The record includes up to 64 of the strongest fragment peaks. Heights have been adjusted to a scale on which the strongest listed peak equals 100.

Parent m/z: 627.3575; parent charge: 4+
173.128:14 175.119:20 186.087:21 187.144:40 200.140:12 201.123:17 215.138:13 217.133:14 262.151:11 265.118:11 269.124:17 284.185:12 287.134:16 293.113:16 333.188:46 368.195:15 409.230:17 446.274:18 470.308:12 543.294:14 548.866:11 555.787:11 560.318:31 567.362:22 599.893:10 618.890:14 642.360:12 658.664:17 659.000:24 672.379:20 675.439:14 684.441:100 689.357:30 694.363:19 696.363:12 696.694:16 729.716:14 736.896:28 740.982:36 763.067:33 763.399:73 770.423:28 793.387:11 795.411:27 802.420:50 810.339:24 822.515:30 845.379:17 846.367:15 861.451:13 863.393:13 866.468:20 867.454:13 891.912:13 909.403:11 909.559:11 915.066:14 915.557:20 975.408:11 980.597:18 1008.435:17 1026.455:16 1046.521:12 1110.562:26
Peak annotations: y10++ at 548.87 | y13++ at 684.44 | y14++ at 740.98 | y15++ at 822.52 | y17++ at 915.07 | b2 at 186.09 | b3 at 287.13 | b8 at 863.39 | b9 at 1026.46 | y12-H2O++ at 618.89 | y13-H2O++ at 675.44 | b3-H2O at 269.12 | b4-H2O at 368.20 | b8-H2O at 845.38 | b8-NH3 at 846.37 | b9-H2O at 1008.44
Sequence: ANTVYEGQYLLGTSIARPLIAKK
ID confidence: 0.90
Close rivals: nothing close
Chemical formula: C114H188N30O33; Calculated monoisotopic mass: 2505.3955 Da; Share of listed intensity explained: 27%; Protein: Argininosuccinate synthase (argG, B8GXL9); Location: 84-106

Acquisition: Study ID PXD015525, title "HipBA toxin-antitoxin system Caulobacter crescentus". Sample from Caulobacter vibrioides NA1000. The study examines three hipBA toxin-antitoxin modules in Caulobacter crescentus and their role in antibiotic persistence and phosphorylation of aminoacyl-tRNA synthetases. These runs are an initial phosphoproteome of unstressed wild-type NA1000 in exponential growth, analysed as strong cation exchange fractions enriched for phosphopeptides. Digestion enzyme: trypsin. The mass spectrometer used was Q Exactive, with HCD as the fragmentation method.